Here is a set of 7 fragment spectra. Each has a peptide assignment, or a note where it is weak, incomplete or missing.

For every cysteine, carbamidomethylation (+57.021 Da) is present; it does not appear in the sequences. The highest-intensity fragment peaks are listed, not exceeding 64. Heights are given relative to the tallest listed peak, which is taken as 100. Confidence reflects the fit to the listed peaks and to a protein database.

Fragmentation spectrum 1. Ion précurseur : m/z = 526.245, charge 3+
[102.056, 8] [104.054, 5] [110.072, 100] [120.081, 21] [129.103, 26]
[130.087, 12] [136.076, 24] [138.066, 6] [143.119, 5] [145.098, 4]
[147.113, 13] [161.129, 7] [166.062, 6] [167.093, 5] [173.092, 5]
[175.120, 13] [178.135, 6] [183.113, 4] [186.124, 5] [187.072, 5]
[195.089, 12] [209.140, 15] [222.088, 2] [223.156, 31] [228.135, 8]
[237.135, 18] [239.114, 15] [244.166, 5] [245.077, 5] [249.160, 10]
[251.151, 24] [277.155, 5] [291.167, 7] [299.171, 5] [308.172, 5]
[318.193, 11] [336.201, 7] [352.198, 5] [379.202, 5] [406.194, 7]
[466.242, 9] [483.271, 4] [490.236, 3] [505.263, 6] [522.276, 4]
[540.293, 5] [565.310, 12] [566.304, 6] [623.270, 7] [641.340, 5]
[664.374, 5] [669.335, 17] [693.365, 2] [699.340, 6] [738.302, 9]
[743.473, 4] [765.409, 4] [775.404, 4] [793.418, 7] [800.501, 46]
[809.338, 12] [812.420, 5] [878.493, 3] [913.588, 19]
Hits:
1) HVVFGEVADDE(+14.02)SMK (about even)
2) HVVFGEVADD(+14.02)ESMK (less likely)
Fragment annotation under the best match: immonium H at 110.07 | y1-H2O+ at 129.10 | immonium F at 120.08 | b2+ at 237.14 | b6+ at 669.34 | a2+ at 209.14 | y1+ at 147.11 | y1-NH3+ at 130.09 | y7+ at 809.34 | b3-H2O+ at 318.19 | y6+ at 738.30 | immonium E at 102.06 | b3+ at 336.20 | y5+ at 623.27 | b5+ at 540.29 | immonium M at 104.05 | a6+ at 641.34 | b4+ at 483.27 | y4-H2O+ at 490.24

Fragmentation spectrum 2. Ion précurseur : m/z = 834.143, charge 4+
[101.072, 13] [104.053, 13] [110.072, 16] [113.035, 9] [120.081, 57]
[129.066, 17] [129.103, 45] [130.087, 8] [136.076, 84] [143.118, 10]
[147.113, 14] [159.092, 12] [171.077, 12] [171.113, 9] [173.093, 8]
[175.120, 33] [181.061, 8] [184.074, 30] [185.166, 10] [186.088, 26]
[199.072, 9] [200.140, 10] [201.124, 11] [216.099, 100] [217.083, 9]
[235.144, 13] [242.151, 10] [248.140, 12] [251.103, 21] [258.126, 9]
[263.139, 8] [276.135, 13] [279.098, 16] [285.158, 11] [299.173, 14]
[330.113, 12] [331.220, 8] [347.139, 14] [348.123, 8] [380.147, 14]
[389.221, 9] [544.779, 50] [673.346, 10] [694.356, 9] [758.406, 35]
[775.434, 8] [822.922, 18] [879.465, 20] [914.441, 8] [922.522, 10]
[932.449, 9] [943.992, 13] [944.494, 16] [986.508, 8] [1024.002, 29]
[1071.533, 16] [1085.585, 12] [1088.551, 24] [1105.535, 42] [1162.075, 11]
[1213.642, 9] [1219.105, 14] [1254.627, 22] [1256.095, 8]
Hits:
1) TNMTDYVANLYCELEGLKEPPAEYAERR picked at isotope +1 (highly likely)
2) TN(+0.98)MTDYVANLYCELEGLKEPPAEYAERR (less likely)
Backbone bonds with an ion: 16 of 27; Taxon: Neurospora crassa
Fragment annotation under the best match: b2+ at 216.10 | immonium Y at 136.08 | y9++ at 544.78 | y18++ at 1105.54 | y13++ at 758.41 | y1+ at 175.12 | y17++ at 1024.00 | int AN at 186.09 | y9+ at 1088.55 | y21++ at 1254.63 | int DY-CO at 251.10 | y15++ at 879.47 | y14++ at 822.92 | y16++ 13C at 944.49 | int DY at 279.10 | y9-NH3+ at 1071.53 | int TDY at 380.15 | int ANL at 299.17 | y20++ at 1219.11 | b3+ at 347.14 | int YV-CO at 235.14 | immonium M at 104.05 | y16++ at 943.99 | b3-NH3+ at 330.11 | int VAN at 285.16 | y19++ at 1162.08 | y11++ at 673.35 | int VA-CO at 143.12 | int TD at 217.08 | b2-NH3+ at 199.07 | y5+ at 694.36 | int VA at 171.11 | y2+ at 331.22 | int YV at 263.14 | int MTD at 348.12

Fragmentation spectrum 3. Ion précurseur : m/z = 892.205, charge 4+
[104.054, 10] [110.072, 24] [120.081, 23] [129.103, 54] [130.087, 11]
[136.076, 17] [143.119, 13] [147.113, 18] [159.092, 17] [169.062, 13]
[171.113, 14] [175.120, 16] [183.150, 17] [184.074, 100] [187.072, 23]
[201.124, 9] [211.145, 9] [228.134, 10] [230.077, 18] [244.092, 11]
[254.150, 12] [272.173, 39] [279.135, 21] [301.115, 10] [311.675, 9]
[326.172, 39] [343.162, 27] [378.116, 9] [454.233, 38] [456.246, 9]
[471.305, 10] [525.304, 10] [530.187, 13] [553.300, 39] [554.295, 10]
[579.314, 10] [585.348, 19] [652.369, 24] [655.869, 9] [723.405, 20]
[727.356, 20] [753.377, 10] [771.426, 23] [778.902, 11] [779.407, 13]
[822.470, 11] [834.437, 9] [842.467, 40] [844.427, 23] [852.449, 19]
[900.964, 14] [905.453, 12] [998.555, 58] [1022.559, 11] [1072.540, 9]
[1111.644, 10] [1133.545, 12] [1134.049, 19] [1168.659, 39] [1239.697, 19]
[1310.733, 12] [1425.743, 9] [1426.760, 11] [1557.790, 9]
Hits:
1) EGIPLDQVVAVGDGAN(+0.98)DLLMMDAAGLGVAWNAKPR picked at isotope +1 (about even)
2) EGIPLDQVVAVGDGANDLLMMDAAGLGVAWNAKPR picked at isotope +2 (less likely)
Taxon: Neurospora crassa
Fragment annotation under the best match: y9+ at 998.56 | y7+ at 842.47 | int PLD at 326.17 | int PLDQV at 553.30 | y2+ at 272.17 | y11+ at 1168.66 | int PLDQ at 454.23 | int DQV at 343.16 | int PLDQVV at 652.37 | b2+ at 187.07 | y16++ at 844.43 | y6+ at 771.43 | y5+ at 585.35 | y12+ at 1239.70 | b8+ at 852.45 | int GDG at 230.08 | immonium W at 159.09 | y1+ at 175.12 | y17++ at 900.96 | y15++ 13C at 779.41 | b2-H2O+ at 169.06 | y13+ at 1310.73 | y15++ at 778.90 | int DGA at 244.09 | b10+ at 1022.56 | int AVG at 228.13 | y10+ at 1111.64 | b7+ at 753.38 | int GDGA at 301.12 | immonium M at 104.05 | y4+ at 471.31 | int MMD at 378.12 | y13++ at 655.87 | int LDQV at 456.25 | y20++ at 1072.54 | b8-H2O+ at 834.44 | y14+ at 1425.74

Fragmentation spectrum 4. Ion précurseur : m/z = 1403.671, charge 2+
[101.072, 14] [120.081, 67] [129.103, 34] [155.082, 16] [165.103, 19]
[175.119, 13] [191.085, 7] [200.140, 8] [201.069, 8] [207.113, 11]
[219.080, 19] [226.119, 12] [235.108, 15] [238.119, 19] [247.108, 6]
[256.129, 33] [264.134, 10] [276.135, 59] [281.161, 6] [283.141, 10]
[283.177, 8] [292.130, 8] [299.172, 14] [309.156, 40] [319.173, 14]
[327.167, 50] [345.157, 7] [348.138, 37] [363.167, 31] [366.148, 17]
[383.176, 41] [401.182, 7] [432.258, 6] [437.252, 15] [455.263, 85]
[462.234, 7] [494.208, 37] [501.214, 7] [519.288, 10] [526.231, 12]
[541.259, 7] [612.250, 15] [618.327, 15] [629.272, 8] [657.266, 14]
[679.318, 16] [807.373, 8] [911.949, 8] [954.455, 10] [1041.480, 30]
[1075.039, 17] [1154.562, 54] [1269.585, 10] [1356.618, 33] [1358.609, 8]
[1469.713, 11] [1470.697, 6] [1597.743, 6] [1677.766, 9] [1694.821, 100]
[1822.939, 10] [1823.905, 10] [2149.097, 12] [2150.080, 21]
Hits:
1) MSFQYPGTAKPQISDISFQCSLGSR picked at isotope +1 (almost certain)
Backbone bonds with an ion: 19 of 24; Taxon: Neurospora crassa
Fragment annotation: y15+ at 1694.82 | int PGTAK at 455.26 | immonium F at 120.08 | int FQ at 276.14 | y10+ at 1154.56 | int PGTA at 327.17 | b3-H2O+ at 348.14 | b4+ at 494.21 | y12+ at 1356.62 | int PGT at 256.13 | int SFQ at 363.17 | y9+ at 1041.48 | b2+ at 219.08 | int PGT-H2O at 238.12 | y20++ at 1075.04 | b3+ at 366.15 | int PG at 155.08 | y6+ at 679.32 | int SF at 235.11 | immonium Q at 101.07 | b5+ at 657.27 | y3+ at 319.17 | y1+ at 175.12 | y20+ at 2149.10 | int PQ at 226.12 | int SFQY at 526.23 | int SF-CO at 207.11 | y13+ at 1469.71 | y16+ at 1822.94 | y11+ at 1269.59 | y5+ at 519.29 | int QY-CO at 264.13 | y8+ at 954.46 | y15-NH3+ at 1677.77 | y7+ at 807.37 | b2-H2O+ at 201.07 | int QY at 292.13 | a5+ at 629.27 | y16++ at 911.95 | int AK at 200.14 | int SFQ-H2O at 345.16 | a2+ at 191.09 | int PQISD at 541.26 | y4+ at 432.26 | y14+ at 1597.74

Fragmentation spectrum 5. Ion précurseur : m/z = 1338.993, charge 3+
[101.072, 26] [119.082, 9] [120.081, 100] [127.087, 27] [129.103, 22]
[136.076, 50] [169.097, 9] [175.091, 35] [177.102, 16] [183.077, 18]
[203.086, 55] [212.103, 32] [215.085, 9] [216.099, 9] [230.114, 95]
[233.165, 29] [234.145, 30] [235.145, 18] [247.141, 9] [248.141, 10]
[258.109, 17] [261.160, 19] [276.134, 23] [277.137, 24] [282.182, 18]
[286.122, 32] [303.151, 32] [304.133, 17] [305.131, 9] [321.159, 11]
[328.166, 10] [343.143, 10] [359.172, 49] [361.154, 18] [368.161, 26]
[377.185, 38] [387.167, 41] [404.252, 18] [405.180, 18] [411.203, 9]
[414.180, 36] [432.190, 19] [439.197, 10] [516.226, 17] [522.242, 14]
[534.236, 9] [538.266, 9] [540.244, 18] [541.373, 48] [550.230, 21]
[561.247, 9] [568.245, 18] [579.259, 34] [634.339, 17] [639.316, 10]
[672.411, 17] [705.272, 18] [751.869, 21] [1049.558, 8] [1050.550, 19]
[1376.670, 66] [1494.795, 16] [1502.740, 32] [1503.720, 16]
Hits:
1) AMTQFPSPQFDLALHLLSPSQSNPGPNSSSELTEAVSK picked at isotope +2 (about even)
2) AMTQFPSPQFDLALHLLSPSQSN(+0.98)PGPNSSSELTEAVSK picked at isotope +1 (less likely)
Fragment annotation under the best match: immonium F at 120.08 | b2+ at 203.09 | int TQF-H2O at 359.17 | int TQF at 377.19 | b4-H2O+ at 414.18 | a2+ at 175.09 | b5+ at 579.26 | y15+ at 1502.74 | b3-H2O+ at 286.12 | y2+ at 234.15 | immonium Q at 101.07 | a3+ at 276.13 | y1-H2O+ at 129.10 | y15++ at 751.87 | y10+ at 1050.55 | b4+ at 432.19 | int PGPNSS at 540.24 | int MTQ at 361.15 | y4+ at 404.25 | y6+ at 634.34 | b3+ at 304.13 | int MTQ-H2O at 343.14 | b5-H2O+ at 561.25

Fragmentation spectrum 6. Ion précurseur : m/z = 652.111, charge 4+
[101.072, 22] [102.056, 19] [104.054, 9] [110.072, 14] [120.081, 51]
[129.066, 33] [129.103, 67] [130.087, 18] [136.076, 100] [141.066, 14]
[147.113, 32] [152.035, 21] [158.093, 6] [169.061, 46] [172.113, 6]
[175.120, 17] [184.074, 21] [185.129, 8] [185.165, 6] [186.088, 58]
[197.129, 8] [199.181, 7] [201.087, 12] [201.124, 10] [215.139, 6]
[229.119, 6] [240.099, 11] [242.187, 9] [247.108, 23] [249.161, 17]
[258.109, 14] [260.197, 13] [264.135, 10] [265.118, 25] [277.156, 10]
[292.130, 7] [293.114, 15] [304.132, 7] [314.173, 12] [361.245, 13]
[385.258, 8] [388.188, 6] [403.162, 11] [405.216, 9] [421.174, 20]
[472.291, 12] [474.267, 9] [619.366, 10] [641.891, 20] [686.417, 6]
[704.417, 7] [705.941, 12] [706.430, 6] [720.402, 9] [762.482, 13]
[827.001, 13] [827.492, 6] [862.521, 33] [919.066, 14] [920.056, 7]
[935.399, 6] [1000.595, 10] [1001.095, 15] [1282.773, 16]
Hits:
1) GQYEQYLAELKPLRE(+14.02)ELGITLK (less likely)
2) GQYEQYLAELKPLREE(+14.02)LGITLK (less likely)
3) GQYEQYLAELKPLR(+14.02)EELGITLK (less likely)
Taxon: Neurospora crassa
Fragment annotation under the best match: immonium Y at 136.08 | y1-H2O+ at 129.10 | b2+ at 186.09 | b2-NH3+ at 169.06 | y15++ at 862.52 | y1+ at 147.11 | immonium Q at 101.07 | int QYE at 421.17 | y11++ at 641.89 | immonium E at 102.06 | y1-NH3+ at 130.09 | y11+ at 1282.77 | y17++ 13C at 1001.10 | y16++ at 919.07 | y14++ at 827.00 | y13++ at 762.48 | y2+ at 260.20 | y3+ at 361.25 | y12++ at 705.94 | int LAE at 314.17 | int QYE-H2O at 403.16 | y17++ at 1000.60 | int QYL at 405.22 | y2-H2O+ at 242.19 | a2+ at 158.09

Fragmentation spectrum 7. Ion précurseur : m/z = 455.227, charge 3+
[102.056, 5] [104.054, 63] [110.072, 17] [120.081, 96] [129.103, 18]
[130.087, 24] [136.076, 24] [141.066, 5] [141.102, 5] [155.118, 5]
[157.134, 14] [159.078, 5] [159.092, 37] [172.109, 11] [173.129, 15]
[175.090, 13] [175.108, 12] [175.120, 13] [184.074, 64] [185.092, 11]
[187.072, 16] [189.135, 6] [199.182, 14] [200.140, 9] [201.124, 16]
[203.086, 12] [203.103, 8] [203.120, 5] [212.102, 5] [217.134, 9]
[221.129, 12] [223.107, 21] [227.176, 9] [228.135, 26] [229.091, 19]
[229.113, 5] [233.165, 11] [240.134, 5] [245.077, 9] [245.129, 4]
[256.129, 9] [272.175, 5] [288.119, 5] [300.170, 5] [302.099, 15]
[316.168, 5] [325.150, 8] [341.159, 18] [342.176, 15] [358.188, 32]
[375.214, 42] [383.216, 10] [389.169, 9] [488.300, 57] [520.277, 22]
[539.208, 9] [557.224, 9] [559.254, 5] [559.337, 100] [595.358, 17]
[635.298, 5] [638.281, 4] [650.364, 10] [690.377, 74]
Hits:
1) TTADEGVMALWR(+14.02) (highly likely)
Backbone bonds with an ion: 7 of 11; Taxon: Neurospora crassa
Fragment annotation: y4+ at 559.34 | y5+ at 690.38 | immonium M at 104.05 | y3+ at 488.30 | y2+ at 375.21 | immonium W at 159.09 | y2-NH3+ at 358.19 | int AD at 187.07 | int DEG at 302.10 | int MA-CO at 175.09 | int MA at 203.09 | a2+ at 175.11 | y1-NH3+ at 172.11 | b2-H2O+ at 185.09 | int DE at 245.08 | b3-H2O+ at 256.13 | b6-H2O+ at 557.22 | b4+ at 389.17 | b2+ at 203.10 | y1+ at 189.14 | int TAD at 288.12 | int AD-CO at 159.08 | int LW-CO at 272.18 | int LW at 300.17 | immonium E at 102.06 | int MAL at 316.17

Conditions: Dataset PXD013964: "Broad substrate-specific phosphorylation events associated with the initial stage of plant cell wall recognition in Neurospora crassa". The sample material stems from Neurospora crassa. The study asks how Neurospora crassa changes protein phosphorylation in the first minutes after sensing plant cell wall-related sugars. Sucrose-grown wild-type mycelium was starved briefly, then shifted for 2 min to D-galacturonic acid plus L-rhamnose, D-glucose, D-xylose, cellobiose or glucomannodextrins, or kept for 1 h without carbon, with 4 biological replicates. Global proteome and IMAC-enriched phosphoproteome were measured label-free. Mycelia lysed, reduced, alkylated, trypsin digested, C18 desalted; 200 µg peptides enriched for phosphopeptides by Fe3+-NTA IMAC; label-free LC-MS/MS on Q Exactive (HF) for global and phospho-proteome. Conditions of this sample: strain: FGSC 2489; genotype: wild type; medium: Vogel's salts, pre-grown on 2% sucrose; treatment: cellobiose; dose: 0.5%; time: 2 minute. Proteolytic enzyme: trypsin.